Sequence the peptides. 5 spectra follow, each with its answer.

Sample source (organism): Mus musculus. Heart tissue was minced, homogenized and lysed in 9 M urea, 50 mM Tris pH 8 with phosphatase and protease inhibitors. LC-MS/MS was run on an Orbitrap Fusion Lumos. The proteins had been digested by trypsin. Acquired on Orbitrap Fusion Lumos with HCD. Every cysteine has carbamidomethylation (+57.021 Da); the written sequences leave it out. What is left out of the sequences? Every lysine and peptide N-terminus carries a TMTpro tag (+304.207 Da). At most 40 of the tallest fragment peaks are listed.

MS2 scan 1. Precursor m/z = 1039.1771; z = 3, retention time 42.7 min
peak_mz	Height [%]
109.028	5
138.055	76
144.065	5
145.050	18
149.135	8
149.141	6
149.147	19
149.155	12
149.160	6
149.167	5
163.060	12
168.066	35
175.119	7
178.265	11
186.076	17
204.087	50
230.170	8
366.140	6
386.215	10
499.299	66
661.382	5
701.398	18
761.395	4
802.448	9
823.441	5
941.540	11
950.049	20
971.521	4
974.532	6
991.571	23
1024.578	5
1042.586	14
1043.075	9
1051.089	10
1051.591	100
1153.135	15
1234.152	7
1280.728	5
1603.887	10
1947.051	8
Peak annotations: 175.119 y1, 386.215 y3, 499.299 y4, 761.395 y6, 1280.728 y8, 138.055 oxonium HexNAc fragment, 144.065 oxonium HexNAc fragment, 168.066 oxonium HexNAc-2H2O, 186.076 oxonium HexNAc-H2O, 204.087 oxonium HexNAc, 366.140 oxonium HexHexNAc, 701.398 Y1^3, 950.049 Y0^2, 1051.591 Y1^2, 1153.135 Y2^2, 1234.152 Y3^2
Shortlist:
- TN(HexNAc2Hex5)VSKFDLPNR (probable, 90%)

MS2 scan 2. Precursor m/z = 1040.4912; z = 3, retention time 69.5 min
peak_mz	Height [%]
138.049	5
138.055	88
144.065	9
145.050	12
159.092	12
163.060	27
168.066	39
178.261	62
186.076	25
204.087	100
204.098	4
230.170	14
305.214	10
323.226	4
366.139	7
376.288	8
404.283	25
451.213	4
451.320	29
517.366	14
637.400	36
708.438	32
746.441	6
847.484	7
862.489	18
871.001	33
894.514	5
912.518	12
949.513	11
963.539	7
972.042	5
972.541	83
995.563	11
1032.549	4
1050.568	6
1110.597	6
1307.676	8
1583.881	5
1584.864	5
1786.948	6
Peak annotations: 451.320 y1, 637.400 y2, 708.438 y3, 894.514 y4, 995.563 y5, 1110.597 y6, 404.283 b1, 517.366 b2, 746.441 b4, 847.484 b5, 376.288 a1, 138.055 oxonium HexNAc fragment, 144.065 oxonium HexNAc fragment, 168.066 oxonium HexNAc-2H2O, 186.076 oxonium HexNAc-H2O, 204.087 oxonium HexNAc, 366.139 oxonium HexHexNAc, 871.001 Y0^2, 972.541 Y1^2, 159.092 imm. W, 305.214 tag ion
Shortlist:
- VIN(HexNAc2Hex6)DTWAWK (probable, 90%)

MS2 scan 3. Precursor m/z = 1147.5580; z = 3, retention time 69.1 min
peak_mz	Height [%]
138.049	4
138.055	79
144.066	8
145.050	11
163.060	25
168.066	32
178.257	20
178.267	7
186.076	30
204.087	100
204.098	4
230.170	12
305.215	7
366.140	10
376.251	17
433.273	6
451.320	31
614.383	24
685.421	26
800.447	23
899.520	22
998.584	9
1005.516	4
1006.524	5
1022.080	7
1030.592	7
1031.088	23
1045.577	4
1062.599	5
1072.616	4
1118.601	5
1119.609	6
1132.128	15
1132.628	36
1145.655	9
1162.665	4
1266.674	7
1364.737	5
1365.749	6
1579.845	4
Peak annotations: 451.320 y1, 614.383 y2, 685.421 y3, 800.447 y4, 899.520 y5, 998.584 y6, 1145.655 y7, 376.251 b1, 433.273 b2, 1062.599 b8, 138.055 oxonium HexNAc fragment, 144.066 oxonium HexNAc fragment, 168.066 oxonium HexNAc-2H2O, 186.076 oxonium HexNAc-H2O, 204.087 oxonium HexNAc, 366.140 oxonium HexHexNAc, 1030.592 Y0^2, 1132.128 Y1^2, 305.215 tag ion, 1031.088 Y0^2 isotope, 1132.628 Y1^2 isotope
Shortlist:
- AGPN(HexNAc2Hex6)GTLFVVDAYK with an M+2 precursor (probable, 90%)

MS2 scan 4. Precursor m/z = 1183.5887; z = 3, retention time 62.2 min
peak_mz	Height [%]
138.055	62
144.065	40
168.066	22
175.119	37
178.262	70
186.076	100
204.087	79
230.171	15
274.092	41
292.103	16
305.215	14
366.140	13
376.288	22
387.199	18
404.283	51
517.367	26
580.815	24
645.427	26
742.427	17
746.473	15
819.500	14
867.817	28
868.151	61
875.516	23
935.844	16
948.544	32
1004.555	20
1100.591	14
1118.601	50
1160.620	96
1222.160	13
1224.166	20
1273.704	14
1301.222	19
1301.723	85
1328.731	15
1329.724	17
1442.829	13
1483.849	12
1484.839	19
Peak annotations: 175.119 y1, 387.199 y3, 819.500 y4, 948.544 y5, 1160.620 y7, 580.815 y7^2, 1273.704 y8, 1483.849 y10, 742.427 y10^2, 404.283 b1, 517.367 b2, 645.427 b3, 746.473 b4, 875.516 b5, 1004.555 b6, 1118.601 b7, 1328.731 b9, 1100.591 b7-H2O, 376.288 a1, 138.055 oxonium HexNAc fragment, 144.065 oxonium HexNAc fragment, 168.066 oxonium HexNAc-2H2O, 186.076 oxonium HexNAc-H2O, 204.087 oxonium HexNAc, 274.092 oxonium NeuAc-H2O, 292.103 oxonium NeuAc, 366.140 oxonium HexHexNAc, 867.817 Y0^3, 1301.222 Y0^2, 305.215 tag ion, 868.151 Y0^3 isotope, 1329.724 b9 isotope
Shortlist:
- VLQT(O-HexNAc1Hex1NeuAc2)EENPLLPDEKPDR (probable, 90%)

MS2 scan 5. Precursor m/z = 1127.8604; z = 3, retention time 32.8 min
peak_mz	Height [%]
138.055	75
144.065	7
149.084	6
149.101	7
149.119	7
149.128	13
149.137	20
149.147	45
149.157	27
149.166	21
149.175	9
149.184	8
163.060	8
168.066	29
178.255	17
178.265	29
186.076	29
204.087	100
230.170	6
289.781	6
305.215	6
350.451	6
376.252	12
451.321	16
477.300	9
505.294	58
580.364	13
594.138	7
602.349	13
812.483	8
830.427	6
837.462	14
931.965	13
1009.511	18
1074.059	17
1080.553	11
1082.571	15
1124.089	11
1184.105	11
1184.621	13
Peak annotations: 451.321 y1, 580.364 y2, 837.462 y4, 1009.511 y6, 1080.553 y7, 830.427 y13^2, 376.252 b1, 505.294 b2, 602.349 b3, 812.483 b5, 477.300 a2, 138.055 oxonium HexNAc fragment, 144.065 oxonium HexNAc fragment, 168.066 oxonium HexNAc-2H2O, 186.076 oxonium HexNAc-H2O, 204.087 oxonium HexNAc, 1082.571 Y0^2, 1184.105 Y1^2, 305.215 tag ion
Shortlist:
- AEPPLN(HexNAc2Hex5)ASAGDQEEK with an M+1 precursor (probable, 90%)